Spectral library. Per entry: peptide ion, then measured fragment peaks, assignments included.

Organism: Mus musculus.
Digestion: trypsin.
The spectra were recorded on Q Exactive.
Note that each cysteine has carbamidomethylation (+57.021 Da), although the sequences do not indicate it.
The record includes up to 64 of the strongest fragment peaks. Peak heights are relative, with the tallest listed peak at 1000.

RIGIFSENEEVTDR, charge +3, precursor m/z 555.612
	136.076:73
	158.093:80 [y1-NH3]
	175.119:572 [y1]
	183.113:57 [int(VT-H2O)]
	187.144:70
	189.087:62 [int(SE-CO)]
	199.071:91 [int(SE-H2O)]
	201.124:59 [int(VT)]
	217.082:139 [int(SE)]
	217.097:62
	225.171:73
	226.082:172 [int(EN-H2O)]
	237.123:62 [y4-NH3++]
	241.082:63
	244.093:113 [int(EN)]
	273.119:96 [y2-NH3]
	290.146:148 [y2]
	327.214:131 [b3]
	338.098:51
	374.166:88 [y3-NH3]
	391.194:814 [y3]
	395.277:52
	412.303:444 [a4]
	413.688:55
	416.298:74
	440.298:716 [b4]
	445.761:56
	460.764:59
	473.235:63 [y4-NH3]
	490.262:1000 [y4]
	523.767:83 [b9++]
	533.284:54
	542.346:60
	559.371:435 [a5]
	565.812:60
	587.367:686 [b5]
	601.294:229 [y5-H2O]
	619.305:702 [y5]
	646.404:148 [a6]
	656.387:298 [b6-H2O]
	660.367:58
	674.399:360 [b6]
	712.325:53
	730.336:128 [y6-H2O]
	748.346:379 [y6]
	758.424:69
	773.452:76
	775.446:355 [a7]
	785.433:61 [b7-H2O]
	803.441:545 [b7]
	845.365:149 [y7-NH3]
	851.372:60
	862.391:330 [y7]
	889.487:94 [a8]
	901.511:90
	917.483:211 [b8]
	974.414:103 [y8-NH3]
	991.434:53 [y8]
	1018.534:83 [a9]
	1046.527:113 [b9]
	1130.542:49
	1131.550:53
	1158.544:119 [b10-NH3]
	1175.571:81 [b10]
P(correct): 99%